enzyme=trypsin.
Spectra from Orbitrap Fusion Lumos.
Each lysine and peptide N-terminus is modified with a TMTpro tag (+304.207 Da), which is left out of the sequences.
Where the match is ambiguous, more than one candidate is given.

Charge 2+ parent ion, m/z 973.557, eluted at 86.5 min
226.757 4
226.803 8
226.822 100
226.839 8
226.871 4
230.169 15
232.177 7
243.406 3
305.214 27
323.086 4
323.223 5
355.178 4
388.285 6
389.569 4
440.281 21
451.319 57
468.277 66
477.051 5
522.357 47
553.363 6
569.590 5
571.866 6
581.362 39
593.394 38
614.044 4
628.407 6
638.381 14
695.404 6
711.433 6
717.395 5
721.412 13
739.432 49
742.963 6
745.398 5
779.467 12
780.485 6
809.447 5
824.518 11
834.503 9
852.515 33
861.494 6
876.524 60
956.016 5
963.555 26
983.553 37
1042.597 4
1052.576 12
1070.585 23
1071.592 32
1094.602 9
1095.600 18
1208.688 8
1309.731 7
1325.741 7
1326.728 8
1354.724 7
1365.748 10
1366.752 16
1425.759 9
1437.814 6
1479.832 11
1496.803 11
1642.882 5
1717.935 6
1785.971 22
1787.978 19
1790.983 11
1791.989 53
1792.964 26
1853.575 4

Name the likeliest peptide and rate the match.
YLGTIMSPWAAK
Posterior probability: 0.99
Other candidates: none found

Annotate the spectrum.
{"305.214": "intact tag", "355.178": "PWA internal", "440.281": "a1", "451.319": "y1", "468.277": "b1", "522.357": "y2", "553.363": "a2", "581.362": "b2", "593.394": "y3", "638.381": "b3", "711.433": "a4", "721.412": "b4-H2O", "739.432": "b4", "779.467": "y4", "824.518": "a5", "834.503": "b5-H2O", "852.515": "b5", "876.524": "y5", "963.555": "y6", "983.553": "b6", "1042.597": "a7", "1052.576": "b7-H2O", "1070.585": "b7", "1094.602": "y7", "1365.748": "y10", "1366.752": "y10+i"}

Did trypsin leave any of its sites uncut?
No missed cleavages.

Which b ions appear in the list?
b1, b2, b3, b4, b5, b6 and b7.

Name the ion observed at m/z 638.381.
m/z 638.381 is identified as b3, representing the first 3 residues (YLG), charge 1+.

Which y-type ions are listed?
y1, y2, y3, y4, y5, y6, y7 and y10.